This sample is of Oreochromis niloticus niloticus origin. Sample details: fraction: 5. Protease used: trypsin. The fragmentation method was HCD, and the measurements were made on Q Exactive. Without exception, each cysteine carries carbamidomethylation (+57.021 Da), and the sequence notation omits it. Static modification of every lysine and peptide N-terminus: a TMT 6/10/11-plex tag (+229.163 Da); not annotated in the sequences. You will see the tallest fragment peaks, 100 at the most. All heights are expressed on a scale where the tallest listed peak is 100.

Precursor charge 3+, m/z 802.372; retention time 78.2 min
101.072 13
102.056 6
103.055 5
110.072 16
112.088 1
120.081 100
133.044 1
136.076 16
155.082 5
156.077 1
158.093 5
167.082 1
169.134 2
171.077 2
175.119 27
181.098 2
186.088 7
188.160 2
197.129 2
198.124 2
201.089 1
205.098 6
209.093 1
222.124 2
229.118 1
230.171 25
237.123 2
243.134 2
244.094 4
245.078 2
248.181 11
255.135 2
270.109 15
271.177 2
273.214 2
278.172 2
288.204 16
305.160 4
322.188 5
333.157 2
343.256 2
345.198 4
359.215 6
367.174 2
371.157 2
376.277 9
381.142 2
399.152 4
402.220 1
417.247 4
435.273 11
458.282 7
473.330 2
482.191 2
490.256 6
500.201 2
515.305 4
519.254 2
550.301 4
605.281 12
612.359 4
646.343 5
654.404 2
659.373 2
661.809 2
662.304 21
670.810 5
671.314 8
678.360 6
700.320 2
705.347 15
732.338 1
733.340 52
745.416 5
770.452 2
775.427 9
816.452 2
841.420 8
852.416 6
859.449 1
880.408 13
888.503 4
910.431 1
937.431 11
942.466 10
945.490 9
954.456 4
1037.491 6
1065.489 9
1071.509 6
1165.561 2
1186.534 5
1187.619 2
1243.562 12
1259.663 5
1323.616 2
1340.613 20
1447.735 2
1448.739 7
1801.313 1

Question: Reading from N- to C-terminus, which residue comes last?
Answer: Arginine (R)

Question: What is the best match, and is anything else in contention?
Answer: EMDGAFGQPGDETYQDIFR (99%)

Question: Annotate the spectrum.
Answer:
  175.119 y1
  322.188 y2
  435.273 y3
  550.301 y4
  678.360 y5
  841.420 y6
  942.466 y7
  1071.509 y8
  1186.534 y9
  1243.562 y10
  1340.613 y11
  670.810 y11 2+
  359.215 b1
  490.256 b2
  605.281 b3
  662.304 b4
  733.340 b5
  880.408 b6
  937.431 b7
  1065.489 b8
  158.093 y1-NH3
  305.160 y2-NH3
  661.809 y11-H2O 2+
  705.347 a5
  852.416 a6
  1037.491 a8
  155.082 PG internal
  186.088 GQ internal
  205.098 FG internal
  229.118 DI internal
  244.094 QD internal
  245.078 DE internal
  270.109 PGD internal
  333.157 FGQ internal
  399.152 PGDE internal
  500.201 PGDET internal
  101.072 immonium Q
  102.056 immonium E
  112.088 immonium R-NH3
  120.081 immonium F
  136.076 immonium Y
  230.171 whole tag
  671.314 y11 2+ M+1

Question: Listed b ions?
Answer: b1, b2, b3, b4, b5, b6, b7 and b8.